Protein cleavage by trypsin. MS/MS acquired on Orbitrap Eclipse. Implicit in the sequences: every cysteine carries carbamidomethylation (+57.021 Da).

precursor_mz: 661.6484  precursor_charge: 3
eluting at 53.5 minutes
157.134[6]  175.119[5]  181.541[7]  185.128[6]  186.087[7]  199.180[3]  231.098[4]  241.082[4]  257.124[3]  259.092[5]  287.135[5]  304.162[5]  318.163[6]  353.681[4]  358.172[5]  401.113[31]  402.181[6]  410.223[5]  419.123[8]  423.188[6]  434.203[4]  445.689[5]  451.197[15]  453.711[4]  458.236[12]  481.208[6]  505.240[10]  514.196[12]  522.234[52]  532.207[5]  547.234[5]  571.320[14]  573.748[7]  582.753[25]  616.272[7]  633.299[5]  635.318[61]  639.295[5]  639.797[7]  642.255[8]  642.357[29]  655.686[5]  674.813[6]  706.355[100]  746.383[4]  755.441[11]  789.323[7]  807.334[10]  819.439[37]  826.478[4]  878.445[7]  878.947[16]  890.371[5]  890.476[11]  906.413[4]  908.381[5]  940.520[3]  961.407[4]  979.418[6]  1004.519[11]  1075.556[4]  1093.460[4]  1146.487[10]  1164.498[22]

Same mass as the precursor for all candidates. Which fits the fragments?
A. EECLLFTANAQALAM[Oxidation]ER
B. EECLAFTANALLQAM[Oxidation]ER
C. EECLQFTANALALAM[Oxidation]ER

EECLQFTANALALAM[Oxidation]ER, option C.

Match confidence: 99%
Peak labels:
* 157.134 = AL-CO internal
* 175.119 = y1
* 185.128 = AL internal
* 186.087 = AN internal
* 231.098 = a2
* 241.082 = b2-H2O
* 257.124 = ANA internal
* 259.092 = b2
* 287.135 = y2-NH3
* 304.162 = y2
* 318.163 = y5^2
* 353.681 = y6^2
* 358.172 = TANA internal
* 401.113 = b3-H2O
* 402.181 = CLQ internal
* 410.223 = y7^2
* 419.123 = b3
* 434.203 = FTAN internal
* 451.197 = y3
* 458.236 = y4-CH4SO
* 514.196 = b4-H2O
* 522.234 = y4
* 532.207 = b4
* 571.320 = y5-CH4SO
* 635.318 = y5
* 642.255 = b5-H2O
* 642.357 = y6-CH4SO
* 706.355 = y6
* 755.441 = y7-CH4SO
* 789.323 = b6-H2O
* 807.334 = b6
* 819.439 = y7
* 826.478 = y8-CH4SO
* 890.371 = b7-H2O
* 890.476 = y8
* 908.381 = b7
* 940.520 = y9-CH4SO
* 961.407 = b8-H2O
* 979.418 = b8
* 1004.519 = y9
* 1075.556 = y10
* 1093.460 = b9
* 1146.487 = b10-H2O
* 1164.498 = b10